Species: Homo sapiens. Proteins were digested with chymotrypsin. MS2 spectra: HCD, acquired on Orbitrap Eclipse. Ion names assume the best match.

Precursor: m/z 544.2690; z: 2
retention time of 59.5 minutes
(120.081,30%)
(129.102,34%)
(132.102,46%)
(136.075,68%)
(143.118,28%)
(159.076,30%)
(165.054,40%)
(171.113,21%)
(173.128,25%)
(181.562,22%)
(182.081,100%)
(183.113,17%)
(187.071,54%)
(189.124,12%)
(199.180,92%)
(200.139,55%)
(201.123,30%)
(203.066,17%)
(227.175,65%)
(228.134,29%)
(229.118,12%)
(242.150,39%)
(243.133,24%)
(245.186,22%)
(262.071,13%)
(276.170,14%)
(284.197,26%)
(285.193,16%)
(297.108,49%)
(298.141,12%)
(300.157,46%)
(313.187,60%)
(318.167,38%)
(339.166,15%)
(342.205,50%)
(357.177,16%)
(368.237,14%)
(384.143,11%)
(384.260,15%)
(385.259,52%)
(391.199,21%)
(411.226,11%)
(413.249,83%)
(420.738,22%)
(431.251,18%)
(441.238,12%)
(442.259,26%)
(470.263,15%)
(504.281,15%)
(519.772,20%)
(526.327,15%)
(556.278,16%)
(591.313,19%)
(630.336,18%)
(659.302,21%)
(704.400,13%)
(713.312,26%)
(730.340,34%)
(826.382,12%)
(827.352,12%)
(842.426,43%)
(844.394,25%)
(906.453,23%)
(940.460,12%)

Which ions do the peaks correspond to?
y1 +Y 182.081
y2 +D 297.108
y3 +S 384.143
y8 940.460
b2 +FK 276.170
b3 +D 391.199
b4 +I 504.281
b5 +S 591.313
b6 +L 704.400
b8 +SD 906.453
Imm-F 120.081
Imm-Y 136.075

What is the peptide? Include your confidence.
FKDISLSDY - 99%

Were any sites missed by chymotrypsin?
missed=2; after F1 and L6.

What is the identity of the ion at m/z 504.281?
Peak at m/z 504.281, assigned b4: the first 4 residues (FKDI), charge 1+.